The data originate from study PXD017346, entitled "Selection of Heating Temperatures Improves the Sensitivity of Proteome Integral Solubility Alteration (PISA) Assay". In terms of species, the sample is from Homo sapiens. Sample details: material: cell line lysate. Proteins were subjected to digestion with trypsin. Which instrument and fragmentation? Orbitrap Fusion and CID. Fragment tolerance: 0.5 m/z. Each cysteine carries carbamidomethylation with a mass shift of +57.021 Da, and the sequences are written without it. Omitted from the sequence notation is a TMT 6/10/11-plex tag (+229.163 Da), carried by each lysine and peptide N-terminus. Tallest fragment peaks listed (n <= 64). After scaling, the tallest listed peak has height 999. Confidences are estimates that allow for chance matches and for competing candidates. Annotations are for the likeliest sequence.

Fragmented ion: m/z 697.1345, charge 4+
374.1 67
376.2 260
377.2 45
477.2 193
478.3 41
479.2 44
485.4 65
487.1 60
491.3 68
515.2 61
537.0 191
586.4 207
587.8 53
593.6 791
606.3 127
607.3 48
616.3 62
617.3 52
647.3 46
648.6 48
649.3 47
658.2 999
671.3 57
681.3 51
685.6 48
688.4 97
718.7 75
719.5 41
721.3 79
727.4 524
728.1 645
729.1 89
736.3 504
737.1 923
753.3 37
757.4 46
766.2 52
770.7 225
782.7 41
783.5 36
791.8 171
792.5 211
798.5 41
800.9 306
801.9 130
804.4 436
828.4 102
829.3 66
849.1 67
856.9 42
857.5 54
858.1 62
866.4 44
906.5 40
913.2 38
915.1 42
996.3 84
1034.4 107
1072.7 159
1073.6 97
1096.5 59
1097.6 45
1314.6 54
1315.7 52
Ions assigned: 376.2: y1 +K, 681.3: y4 +SM(+15.99)A, 479.2: y6^2 +EF, 1314.6: y7 +K, 658.2: y7^2, 770.7: y9^2 +EP, 856.9: y11^2 +GD, 688.4: b11^2, 736.3: b12^2 +P, 915.1: b13^2 +K, 1096.5: b16^2 +EFS, 804.4: b18^3 +M(+15.99)A, 727.4: b12-H2O^2, 828.4: y5 or y10^2, 377.2: y1 M+1, 1315.7: y7 M+1
Sequences that fit:
1) ANPPITHLGDEPKEFSM(+15.99)AK (fairly confident)
Formula: C116[13C]12H204N27[15N]3O36S
Calculated mass: 2784.5089 Da
Precursor error: +0.0 ppm
Explained intensity: 37%
Protein match: Supervillin (SVIL, O95425)